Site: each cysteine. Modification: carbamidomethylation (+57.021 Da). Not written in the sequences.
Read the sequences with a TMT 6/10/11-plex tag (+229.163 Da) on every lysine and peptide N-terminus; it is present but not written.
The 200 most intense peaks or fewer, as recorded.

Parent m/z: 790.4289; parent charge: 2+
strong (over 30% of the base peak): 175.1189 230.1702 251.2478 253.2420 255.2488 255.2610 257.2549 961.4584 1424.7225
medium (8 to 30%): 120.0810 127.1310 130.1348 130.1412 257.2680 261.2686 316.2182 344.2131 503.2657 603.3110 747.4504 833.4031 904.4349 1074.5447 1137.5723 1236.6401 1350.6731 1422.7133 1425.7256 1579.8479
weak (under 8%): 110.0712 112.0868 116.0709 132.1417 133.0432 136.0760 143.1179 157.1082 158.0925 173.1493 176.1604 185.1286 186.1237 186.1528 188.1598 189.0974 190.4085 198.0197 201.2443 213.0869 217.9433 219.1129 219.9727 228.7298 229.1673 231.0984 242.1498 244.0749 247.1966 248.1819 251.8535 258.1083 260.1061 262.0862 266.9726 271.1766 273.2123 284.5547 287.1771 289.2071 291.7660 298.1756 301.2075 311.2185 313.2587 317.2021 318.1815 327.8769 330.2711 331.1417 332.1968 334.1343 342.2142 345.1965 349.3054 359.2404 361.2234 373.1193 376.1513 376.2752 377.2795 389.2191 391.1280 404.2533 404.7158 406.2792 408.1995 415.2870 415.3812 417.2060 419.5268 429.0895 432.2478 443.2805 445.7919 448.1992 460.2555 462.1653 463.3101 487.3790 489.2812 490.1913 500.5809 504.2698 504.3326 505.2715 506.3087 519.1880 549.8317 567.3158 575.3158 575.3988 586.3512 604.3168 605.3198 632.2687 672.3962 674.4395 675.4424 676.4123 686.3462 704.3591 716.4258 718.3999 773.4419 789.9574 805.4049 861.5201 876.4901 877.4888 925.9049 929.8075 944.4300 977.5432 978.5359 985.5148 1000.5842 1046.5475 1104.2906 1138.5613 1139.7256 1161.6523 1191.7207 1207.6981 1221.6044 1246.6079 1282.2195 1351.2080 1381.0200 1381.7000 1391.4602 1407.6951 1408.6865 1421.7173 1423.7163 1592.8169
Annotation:
230.1702  whole tag
961.4584  b7
175.1189  y1
344.2131  b1
127.1310  reporter
1579.8479  precursor
120.0810  F immonium
130.1412  reporter
833.4031  b5
130.1348  reporter
603.3110  b3
747.4504  y7
316.2182  a1
1074.5447  b8
1236.6401  y11
904.4349  b6
1137.5723  y10
443.2805  b2
271.1766  y2-NH3
977.5432  y9
1046.5475  a8
415.2870  a2
876.4901  y8
676.4123  y6
704.3591  b4
158.0925  y1-NH3
242.1498  int(AGL)
359.2404  y3
944.4300  b7-NH3
805.4049  a5
575.3158  a3
389.2191  int(AGLF)
1221.6044  b9
391.1280  int(CTE)
342.2142  y3-NH3
332.1968  int(LFA)
506.3087  y4
133.0432  C(cam) immonium
112.0868  R-NH3 immonium
373.1193  int(CTE-H2O)
157.1082  y1-H2O
318.1815  int(GLF)
686.3462  b4-H2O
462.1653  int(CTEA)
604.3168  b3 13C
605.3198  b3 13C2
258.1083  int(EAG)
877.4888  y8 13C
Candidates:
  NVCTEAGLFAIR | almost certain
Modifications: only the fixed ones
Matched intensity: 39%
Bonds covered: 10 of 11
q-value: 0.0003
Source protein: 26S proteasome regulatory subunit 10B (A0A3Q2GMW3)
Position in protein: 345-356
Protein's organism: Cyprinodon variegatus
Neutral mass: 1578.843 Da
Stretches of unproven order: A10-I11

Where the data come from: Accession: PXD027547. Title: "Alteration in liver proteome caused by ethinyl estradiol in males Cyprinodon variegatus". The biological source of the sample is Cyprinodon variegatus. Conditions of this sample: run type: fraction series; material: liver; sex: male; TMT mix: 5 ethinyl estradiol 100 ng/L pools and 5 solvent control (DMSO) pools; time: 7 days exposure. The digesting enzyme was trypsin. Source instrument: LTQ Orbitrap Elite.